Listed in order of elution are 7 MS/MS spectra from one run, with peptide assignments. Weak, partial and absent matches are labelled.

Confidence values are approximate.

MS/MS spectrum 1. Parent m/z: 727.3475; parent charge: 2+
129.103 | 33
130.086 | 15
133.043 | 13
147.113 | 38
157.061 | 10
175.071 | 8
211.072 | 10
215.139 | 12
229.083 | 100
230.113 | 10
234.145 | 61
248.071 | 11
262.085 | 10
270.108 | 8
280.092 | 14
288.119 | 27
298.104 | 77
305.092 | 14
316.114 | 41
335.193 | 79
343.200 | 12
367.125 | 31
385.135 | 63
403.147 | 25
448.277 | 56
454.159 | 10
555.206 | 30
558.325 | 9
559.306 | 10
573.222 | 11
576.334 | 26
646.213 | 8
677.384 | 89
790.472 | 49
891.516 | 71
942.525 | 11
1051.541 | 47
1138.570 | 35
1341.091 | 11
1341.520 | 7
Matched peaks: 129.103 -> y_1-H2O; 130.086 -> y_1-NH3; 133.043 -> C(cam) immonium; 147.113 -> y_1; 157.061 -> internal-SS-H2O; 175.071 -> internal-SS; 211.072 -> b_2-H2O; 215.139 -> internal-TL; 229.083 -> b_2; 230.113 -> internal-TQ; 234.145 -> y_2; 248.071 -> internal-SC(+57.02); 262.085 -> internal-C(+57.02)T; 288.119 -> a_3; 298.104 -> b_3-H2O; 316.114 -> b_3; 335.193 -> y_3; 343.200 -> internal-LTQ; 385.135 -> b_4-H2O; 403.147 -> b_4; 448.277 -> y_4; 558.325 -> y_5-H2O; 559.306 -> y_5-NH3; 576.334 -> y_5; 646.213 -> b_6-H2O; 677.384 -> y_6; 790.472 -> y_7; 891.516 -> y_8; 1051.541 -> y_9; 1138.570 -> y_10
Likeliest peptide: (+27.99)-EASSC(+57.02)TLTQLTSK
Match confidence: 90%

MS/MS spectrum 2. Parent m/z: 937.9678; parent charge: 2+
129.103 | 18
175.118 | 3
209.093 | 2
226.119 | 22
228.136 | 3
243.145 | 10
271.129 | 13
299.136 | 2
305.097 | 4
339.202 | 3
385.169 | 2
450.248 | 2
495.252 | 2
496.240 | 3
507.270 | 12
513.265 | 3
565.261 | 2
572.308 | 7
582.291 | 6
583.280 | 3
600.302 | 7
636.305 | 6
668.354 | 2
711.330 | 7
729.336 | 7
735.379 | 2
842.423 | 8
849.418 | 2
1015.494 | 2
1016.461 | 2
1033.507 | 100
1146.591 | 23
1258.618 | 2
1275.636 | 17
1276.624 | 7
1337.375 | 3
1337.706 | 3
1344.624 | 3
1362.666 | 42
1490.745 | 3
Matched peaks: 175.118 -> y_1; 228.136 -> internal-IN; 243.145 -> internal-NK; 271.129 -> b_2; 299.136 -> internal-PSN; 385.169 -> b_3; 450.248 -> y_4; 495.252 -> b_4-H2O; 496.240 -> b_4-NH3; 507.270 -> y_5; 513.265 -> b_4; 572.308 -> a_5; 582.291 -> b_5-H2O; 583.280 -> b_5-NH3; 600.302 -> b_5; 636.305 -> y_6; 711.330 -> b_6-H2O; 729.336 -> b_6; 735.379 -> y_7; 842.423 -> b_7; 849.418 -> y_8; 1015.494 -> y_10-H2O; 1016.461 -> y_10-NH3; 1033.507 -> y_10; 1146.591 -> y_11; 1258.618 -> y_12-NH3; 1275.636 -> y_12; 1362.666 -> y_13; 1490.745 -> y_14
Likeliest peptide: (+27.99)-EINKSELPSNVEGGAFR
Match confidence: 90%

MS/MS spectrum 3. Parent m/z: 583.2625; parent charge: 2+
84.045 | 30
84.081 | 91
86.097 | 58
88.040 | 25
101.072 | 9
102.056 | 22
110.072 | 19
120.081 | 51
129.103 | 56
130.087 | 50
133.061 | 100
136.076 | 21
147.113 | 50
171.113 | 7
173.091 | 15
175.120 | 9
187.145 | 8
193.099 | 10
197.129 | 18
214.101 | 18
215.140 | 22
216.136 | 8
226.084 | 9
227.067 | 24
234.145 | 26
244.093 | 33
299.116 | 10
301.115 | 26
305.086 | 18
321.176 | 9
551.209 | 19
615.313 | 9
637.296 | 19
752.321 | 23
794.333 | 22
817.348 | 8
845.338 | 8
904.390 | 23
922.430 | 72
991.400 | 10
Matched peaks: 84.045 -> Q-NH3 immonium; 84.081 -> K-NH3 immonium; 86.097 -> L/I immonium; 88.040 -> a_1; 101.072 -> Q immonium; 120.081 -> F immonium; 129.103 -> y_1-H2O; 130.087 -> y_1-NH3; 147.113 -> y_1; 171.113 -> internal-GI; 216.136 -> y_2-H2O; 226.084 -> b_2-H2O; 227.067 -> b_2-NH3; 234.145 -> y_2; 244.093 -> b_2; 301.115 -> b_3; 321.176 -> y_3; 551.209 -> b_5; 615.313 -> y_5; 752.321 -> y_6; 817.348 -> a_7; 845.338 -> b_7; 922.430 -> y_8
Likeliest peptide: DQGIDFFSSK plus a sodium ion in place of a proton (+21.982 Da), site not determined
Match confidence: 90%

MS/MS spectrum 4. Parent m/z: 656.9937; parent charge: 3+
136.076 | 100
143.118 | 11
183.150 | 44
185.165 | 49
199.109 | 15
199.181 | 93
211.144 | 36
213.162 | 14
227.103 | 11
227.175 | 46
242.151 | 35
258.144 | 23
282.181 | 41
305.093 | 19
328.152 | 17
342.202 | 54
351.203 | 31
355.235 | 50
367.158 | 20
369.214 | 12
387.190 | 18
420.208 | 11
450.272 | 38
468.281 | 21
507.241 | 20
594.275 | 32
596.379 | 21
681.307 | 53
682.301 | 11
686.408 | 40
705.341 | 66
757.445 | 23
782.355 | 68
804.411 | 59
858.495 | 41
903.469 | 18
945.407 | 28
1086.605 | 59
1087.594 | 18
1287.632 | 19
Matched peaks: 136.076 -> Y immonium; 199.181 -> a_2; 227.175 -> b_2; 242.151 -> internal-LAG; 355.235 -> b_3; 420.208 -> y_4; 507.241 -> y_5; 594.275 -> y_6; 596.379 -> b_6; 681.307 -> y_7; 782.355 -> y_8
Likeliest peptide: LLQLAGIEDAYTSSSGS(+27.99)TK
Match confidence: 50%
Other candidates: LLQLAGIEDAYTSSSGST(+27.99)K (30%); LLQLAGIEDAYTSSS(+27.99)GSTK (5%)
These differ only in where the modification sits.

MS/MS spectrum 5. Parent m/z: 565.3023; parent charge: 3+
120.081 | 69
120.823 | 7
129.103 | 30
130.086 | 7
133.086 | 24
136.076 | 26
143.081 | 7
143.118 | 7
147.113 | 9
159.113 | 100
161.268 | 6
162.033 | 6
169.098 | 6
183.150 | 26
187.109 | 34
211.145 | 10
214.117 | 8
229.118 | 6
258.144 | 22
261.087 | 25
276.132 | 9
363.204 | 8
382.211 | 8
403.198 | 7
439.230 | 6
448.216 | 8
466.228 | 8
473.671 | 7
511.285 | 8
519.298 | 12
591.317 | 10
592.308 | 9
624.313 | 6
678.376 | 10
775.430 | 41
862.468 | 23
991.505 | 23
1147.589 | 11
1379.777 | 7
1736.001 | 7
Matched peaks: 120.081 -> F immonium; 129.103 -> y_1-H2O; 130.086 -> y_1-NH3; 143.081 -> internal-AA; 147.113 -> y_1; 159.113 -> a_2; 169.098 -> b_2-H2O; 183.150 -> internal-PI-CO; 187.109 -> b_2; 211.145 -> internal-PI; 214.117 -> internal-AAA; 229.118 -> internal-VE; 258.144 -> b_3; 276.132 -> internal-AFG; 382.211 -> b_5-H2O; 448.216 -> y_4-H2O; 466.228 -> y_4; 678.376 -> y_6; 775.430 -> y_7; 862.468 -> y_8; 991.505 -> y_9; 1147.589 -> y_11
Likeliest peptide: SVAAAFGVESPIVS(+27.99)GFK
Match confidence: 85%

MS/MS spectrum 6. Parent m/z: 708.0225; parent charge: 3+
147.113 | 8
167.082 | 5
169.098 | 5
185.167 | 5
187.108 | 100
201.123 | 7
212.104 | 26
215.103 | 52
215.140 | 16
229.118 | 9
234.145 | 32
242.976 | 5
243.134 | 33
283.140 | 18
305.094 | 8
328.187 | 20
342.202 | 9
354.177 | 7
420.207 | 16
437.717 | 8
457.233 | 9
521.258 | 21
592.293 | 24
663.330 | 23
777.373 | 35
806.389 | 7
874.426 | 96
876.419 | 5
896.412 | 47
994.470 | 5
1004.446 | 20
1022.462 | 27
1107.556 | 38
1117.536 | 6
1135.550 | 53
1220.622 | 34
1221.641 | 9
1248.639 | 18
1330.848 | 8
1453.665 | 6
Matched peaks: 147.113 -> y_1; 187.108 -> a_2; 201.123 -> internal-SL; 212.104 -> internal-PN; 215.103 -> b_2; 215.140 -> internal-LE-CO; 229.118 -> internal-EV; 234.145 -> y_2; 243.134 -> internal-LE; 283.140 -> internal-PNA; 328.187 -> b_3; 342.202 -> internal-VLE; 354.177 -> internal-PNAA; 420.207 -> y_4; 437.717 -> y_9++; 457.233 -> b_4; 521.258 -> y_5; 592.293 -> y_6; 663.330 -> y_7; 777.373 -> y_8; 874.426 -> y_9; 994.470 -> a_9; 1004.446 -> b_9-H2O; 1022.462 -> b_9; 1107.556 -> a_10; 1117.536 -> b_10-H2O; 1135.550 -> b_10; 1248.639 -> b_11; 1453.665 -> y_14
Likeliest peptide: DVLEVLDESLIPNAATGESK with a sodium ion in place of a proton (+21.982 Da) (unlocalised)
Match confidence: 90%

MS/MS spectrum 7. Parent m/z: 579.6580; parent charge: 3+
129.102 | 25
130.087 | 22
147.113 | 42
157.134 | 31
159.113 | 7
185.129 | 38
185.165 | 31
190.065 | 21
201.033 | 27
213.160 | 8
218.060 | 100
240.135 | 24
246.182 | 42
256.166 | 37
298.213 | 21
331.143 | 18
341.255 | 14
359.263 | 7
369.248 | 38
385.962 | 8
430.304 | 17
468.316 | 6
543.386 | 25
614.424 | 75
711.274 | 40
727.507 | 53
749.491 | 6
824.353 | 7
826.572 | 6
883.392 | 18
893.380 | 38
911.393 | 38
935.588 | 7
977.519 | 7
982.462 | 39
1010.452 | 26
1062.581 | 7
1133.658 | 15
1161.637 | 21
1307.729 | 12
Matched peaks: 129.102 -> y_1-H2O; 130.087 -> y_1-NH3; 147.113 -> y_1; 157.134 -> internal-LA-CO; 185.129 -> internal-LA; 185.165 -> internal-IV-CO; 190.065 -> a_2; 213.160 -> internal-IV; 218.060 -> b_2; 246.182 -> y_2; 256.166 -> internal-ALA; 298.213 -> internal-LAL; 331.143 -> b_3; 341.255 -> y_3-H2O; 359.263 -> y_3; 369.248 -> internal-LALA; 430.304 -> y_4; 543.386 -> y_5; 614.424 -> y_6; 711.274 -> b_7; 727.507 -> y_7; 824.353 -> b_8; 826.572 -> y_8; 883.392 -> a_9; 893.380 -> b_9-H2O; 911.393 -> b_9; 982.462 -> a_10; 1010.452 -> b_10; 1307.729 -> y_13
Likeliest peptide: GC(+57.02)IVGSDLSVLALAIVK plus a sodium ion in place of a proton (+21.982 Da), site not determined
Match confidence: 90%

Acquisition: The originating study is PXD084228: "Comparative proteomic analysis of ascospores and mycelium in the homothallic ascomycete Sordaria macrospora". The sample derives from Sordaria macrospora. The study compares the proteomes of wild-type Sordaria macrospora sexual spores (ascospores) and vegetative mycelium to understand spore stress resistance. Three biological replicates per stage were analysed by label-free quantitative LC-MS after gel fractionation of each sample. Sample conditions: genotype: wild type; medium: SWG medium. Proteins were cut into peptides with trypsin. The mass spectrometer used was Q Exactive HF, with HCD as the fragmentation method.